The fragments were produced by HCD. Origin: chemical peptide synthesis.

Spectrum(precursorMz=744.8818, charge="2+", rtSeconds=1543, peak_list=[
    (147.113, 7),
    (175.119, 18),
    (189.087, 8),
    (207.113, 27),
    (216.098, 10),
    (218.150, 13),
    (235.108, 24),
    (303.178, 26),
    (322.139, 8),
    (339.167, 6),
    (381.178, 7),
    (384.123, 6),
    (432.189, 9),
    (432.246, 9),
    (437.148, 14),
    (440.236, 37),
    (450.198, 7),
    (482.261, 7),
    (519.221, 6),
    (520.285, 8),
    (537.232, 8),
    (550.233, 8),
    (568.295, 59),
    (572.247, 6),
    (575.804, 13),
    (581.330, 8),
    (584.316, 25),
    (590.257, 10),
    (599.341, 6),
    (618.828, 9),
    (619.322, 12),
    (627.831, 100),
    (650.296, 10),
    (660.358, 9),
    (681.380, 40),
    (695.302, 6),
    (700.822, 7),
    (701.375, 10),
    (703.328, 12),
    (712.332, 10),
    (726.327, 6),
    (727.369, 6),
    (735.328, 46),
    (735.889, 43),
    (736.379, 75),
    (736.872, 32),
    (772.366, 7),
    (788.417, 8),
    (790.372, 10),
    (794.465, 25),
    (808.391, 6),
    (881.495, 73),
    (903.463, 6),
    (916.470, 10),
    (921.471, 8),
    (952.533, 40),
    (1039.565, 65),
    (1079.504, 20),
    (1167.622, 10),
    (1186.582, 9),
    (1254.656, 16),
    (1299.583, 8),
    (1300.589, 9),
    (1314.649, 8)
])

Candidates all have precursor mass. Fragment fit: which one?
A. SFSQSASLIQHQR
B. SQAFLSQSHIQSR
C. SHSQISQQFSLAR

The answer is A. b and y ion matches: 23 for A, 4 for B and 3 for C.

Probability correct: 99%
Ions assigned: [(175.12, "y1"), (207.11, "a2"), (216.10, "internal-SQ"), (235.11, "b2"), (303.18, "y2"), (322.14, "b3"), (432.19, "b4-H2O"), (432.25, "y7-H2O 2+"), (440.24, "y3"), (450.20, "b4"), (519.22, "b5-H2O"), (520.29, "y9 2+"), (537.23, "b5"), (568.30, "y4"), (575.80, "y10-NH3 2+"), (584.32, "y10 2+"), (590.26, "b6-H2O"), (618.83, "y11-H2O 2+"), (619.32, "y11-NH3 2+"), (627.83, "y11 2+"), (681.38, "y5"), (695.30, "b7"), (790.37, "b8-H2O"), (794.47, "y6"), (808.39, "b8"), (881.50, "y7"), (903.46, "b9-H2O"), (921.47, "b9"), (952.53, "y8"), (1039.57, "y9"), (1167.62, "y10"), (1186.58, "b11"), (1254.66, "y11"), (1314.65, "b12")]